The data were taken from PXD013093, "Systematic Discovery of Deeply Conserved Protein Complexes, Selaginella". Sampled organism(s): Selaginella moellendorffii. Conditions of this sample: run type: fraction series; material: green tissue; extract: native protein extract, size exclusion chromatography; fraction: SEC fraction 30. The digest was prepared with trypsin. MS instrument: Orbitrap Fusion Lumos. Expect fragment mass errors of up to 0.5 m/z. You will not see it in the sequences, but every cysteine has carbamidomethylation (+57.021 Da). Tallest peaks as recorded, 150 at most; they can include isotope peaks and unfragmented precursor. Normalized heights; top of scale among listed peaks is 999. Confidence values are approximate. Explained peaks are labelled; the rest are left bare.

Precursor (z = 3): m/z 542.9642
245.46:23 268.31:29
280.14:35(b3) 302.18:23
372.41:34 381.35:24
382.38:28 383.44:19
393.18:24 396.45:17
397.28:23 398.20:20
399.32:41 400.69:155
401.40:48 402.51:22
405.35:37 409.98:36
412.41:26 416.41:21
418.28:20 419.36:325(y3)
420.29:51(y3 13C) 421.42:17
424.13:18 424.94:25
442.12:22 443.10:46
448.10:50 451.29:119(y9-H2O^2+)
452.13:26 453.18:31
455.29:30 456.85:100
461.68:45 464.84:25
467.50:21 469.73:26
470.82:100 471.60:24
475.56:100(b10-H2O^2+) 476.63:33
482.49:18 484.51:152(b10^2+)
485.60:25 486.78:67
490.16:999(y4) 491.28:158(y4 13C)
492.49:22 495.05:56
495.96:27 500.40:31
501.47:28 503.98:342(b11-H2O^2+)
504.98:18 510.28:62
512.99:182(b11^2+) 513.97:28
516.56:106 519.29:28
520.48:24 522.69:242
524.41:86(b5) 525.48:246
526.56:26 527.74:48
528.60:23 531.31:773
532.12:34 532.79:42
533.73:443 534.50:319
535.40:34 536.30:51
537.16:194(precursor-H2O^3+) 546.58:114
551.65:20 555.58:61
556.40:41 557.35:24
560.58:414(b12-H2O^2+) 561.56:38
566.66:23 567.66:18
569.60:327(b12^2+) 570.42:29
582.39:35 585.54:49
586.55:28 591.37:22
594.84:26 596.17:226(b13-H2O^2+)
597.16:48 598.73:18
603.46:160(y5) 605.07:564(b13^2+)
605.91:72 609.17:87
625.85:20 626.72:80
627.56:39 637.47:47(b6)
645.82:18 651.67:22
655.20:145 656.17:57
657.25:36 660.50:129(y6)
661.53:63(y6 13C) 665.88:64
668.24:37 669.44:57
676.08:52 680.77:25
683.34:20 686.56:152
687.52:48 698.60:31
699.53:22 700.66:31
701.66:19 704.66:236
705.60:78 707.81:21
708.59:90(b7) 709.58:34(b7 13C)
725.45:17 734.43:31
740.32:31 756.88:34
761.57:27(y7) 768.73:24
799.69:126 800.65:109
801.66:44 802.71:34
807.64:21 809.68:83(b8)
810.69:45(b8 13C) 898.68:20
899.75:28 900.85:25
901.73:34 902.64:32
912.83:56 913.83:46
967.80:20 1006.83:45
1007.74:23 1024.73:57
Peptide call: AAHIMIATGTGIAPFR
Assignment confidence: 99%
Other contenders: none found
Formula: C73H119N21O19S
Theoretical neutral mass: 1625.8712 Da
Precursor error: -0.3 ppm
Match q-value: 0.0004